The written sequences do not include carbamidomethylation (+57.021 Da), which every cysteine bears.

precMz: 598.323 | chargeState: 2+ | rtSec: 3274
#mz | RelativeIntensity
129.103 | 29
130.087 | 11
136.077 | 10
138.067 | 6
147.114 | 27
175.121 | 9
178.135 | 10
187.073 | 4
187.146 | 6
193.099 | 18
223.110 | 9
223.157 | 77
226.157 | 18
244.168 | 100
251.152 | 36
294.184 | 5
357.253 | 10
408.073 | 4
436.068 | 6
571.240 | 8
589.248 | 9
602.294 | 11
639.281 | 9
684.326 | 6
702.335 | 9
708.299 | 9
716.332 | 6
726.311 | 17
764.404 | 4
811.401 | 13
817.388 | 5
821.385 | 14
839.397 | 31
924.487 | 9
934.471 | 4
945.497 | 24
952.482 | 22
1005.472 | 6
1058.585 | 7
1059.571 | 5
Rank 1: HIGSEDSLLPK - 0.99
Cleavages seen: 7 of 10; Precursor neutral mass: 1194.631 Da; Termini: one end was not made by the enzyme
Annotation: 129.103: y1-H2O, 130.087: y1-NH3, 147.114: y1, 223.157: a2, 226.157: y2-H2O, 244.168: y2, 251.152: b2, 357.253: y3, 639.281: b6, 708.299: b7-H2O, 726.311: b7, 811.401: a8, 821.385: b8-H2O, 839.397: b8, 924.487: a9, 934.471: b9-H2O, 945.497: y9, 952.482: b9, 1058.585: y10

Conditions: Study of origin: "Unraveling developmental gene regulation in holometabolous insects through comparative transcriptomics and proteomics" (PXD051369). Sampled organism(s): Bombyx mori. Sample details: material: whole animal; time: egg, freshly laid (white); stage: egg. The peptides come from proteins digested with trypsin. MS instrument: Orbitrap Exploris 480 | fragmentation: HCD.